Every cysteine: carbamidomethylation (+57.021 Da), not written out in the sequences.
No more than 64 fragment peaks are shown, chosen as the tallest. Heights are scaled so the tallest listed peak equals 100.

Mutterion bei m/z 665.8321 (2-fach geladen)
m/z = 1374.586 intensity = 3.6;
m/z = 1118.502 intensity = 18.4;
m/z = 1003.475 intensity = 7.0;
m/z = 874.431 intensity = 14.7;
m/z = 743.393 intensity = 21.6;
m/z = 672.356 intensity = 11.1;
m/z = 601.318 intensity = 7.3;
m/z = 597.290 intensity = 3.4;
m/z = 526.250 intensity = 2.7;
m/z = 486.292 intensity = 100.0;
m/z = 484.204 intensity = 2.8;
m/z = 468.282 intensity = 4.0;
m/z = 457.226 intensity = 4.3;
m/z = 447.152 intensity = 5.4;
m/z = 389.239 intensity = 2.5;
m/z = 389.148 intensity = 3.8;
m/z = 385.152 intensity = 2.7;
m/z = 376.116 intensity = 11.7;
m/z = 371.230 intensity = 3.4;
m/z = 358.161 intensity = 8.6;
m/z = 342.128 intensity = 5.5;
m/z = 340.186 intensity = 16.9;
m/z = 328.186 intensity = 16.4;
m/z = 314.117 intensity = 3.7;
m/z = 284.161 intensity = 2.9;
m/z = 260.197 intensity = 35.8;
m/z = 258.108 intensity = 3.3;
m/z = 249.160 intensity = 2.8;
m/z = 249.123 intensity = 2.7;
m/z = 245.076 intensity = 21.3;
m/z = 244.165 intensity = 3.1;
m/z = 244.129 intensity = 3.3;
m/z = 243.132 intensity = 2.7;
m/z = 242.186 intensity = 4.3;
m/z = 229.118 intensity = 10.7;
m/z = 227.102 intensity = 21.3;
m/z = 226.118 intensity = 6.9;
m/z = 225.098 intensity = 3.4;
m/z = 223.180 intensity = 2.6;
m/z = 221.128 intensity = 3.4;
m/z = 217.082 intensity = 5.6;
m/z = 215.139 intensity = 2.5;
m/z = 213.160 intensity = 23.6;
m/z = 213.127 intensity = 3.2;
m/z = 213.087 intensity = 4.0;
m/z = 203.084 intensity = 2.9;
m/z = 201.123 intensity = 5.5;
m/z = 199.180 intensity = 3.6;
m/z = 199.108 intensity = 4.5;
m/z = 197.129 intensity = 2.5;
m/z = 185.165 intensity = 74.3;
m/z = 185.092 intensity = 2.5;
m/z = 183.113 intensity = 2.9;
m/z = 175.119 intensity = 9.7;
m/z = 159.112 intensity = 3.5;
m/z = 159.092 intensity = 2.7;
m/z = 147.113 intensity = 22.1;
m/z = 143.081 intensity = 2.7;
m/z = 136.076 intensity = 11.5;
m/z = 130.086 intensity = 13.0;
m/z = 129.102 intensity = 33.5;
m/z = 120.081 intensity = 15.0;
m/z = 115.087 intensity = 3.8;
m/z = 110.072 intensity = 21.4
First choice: VLDEMAADPELK
Reliability: 99%
Modifications: none
Monoisotopic mass: 1329.6486 Da
Matched intensity: 82%
Cleavages seen: 10 of 11
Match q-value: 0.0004
Order not shown by the fragments: V1-L2
Annotation:
m/z 486.292: y4
m/z 185.165: a2
m/z 260.197: y2
m/z 129.102: y1-H2O
m/z 213.160: b2
m/z 147.113: y1
m/z 743.393: y7
m/z 227.102: int PE
m/z 245.076: int DE
m/z 1118.502: y10
m/z 340.186: int PEL
m/z 328.186: b3
m/z 874.431: y8
m/z 130.086: y1-NH3
m/z 376.116: int DEM
m/z 672.356: y6
m/z 229.118: int LD
m/z 358.161: int LDE
m/z 601.318: y5
m/z 1003.475: y9
m/z 217.082: int DE-CO
m/z 342.128: int DPE
m/z 201.123: int LD-CO
m/z 447.152: int DEMA
m/z 199.108: int PE-CO
m/z 242.186: y2-H2O
m/z 457.226: b4
m/z 468.282: y4-H2O
m/z 213.087: int DP
m/z 389.148: int MAAD
m/z 115.087: int AA-CO
m/z 371.230: y3-H2O
m/z 258.108: int AAD
m/z 203.084: int MA
m/z 143.081: int AA
m/z 243.132: int EL
m/z 185.092: int DP-CO
m/z 389.239: y3
m/z 215.139: int EL-CO

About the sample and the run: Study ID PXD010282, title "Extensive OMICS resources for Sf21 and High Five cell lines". Organisms in this study: Spodoptera frugiperda and Trichoplusia ni. Recorded for this sample: strain: Sf21; material: cells; extract: tryptic peptides, high pH reversed-phase prefractionated; method: MaxQuant Andromeda peak list, HCD FTMS. Digestion: trypsin. Peaks come from MaxQuant's processed lists, in which most multiply charged fragments are given as 1+.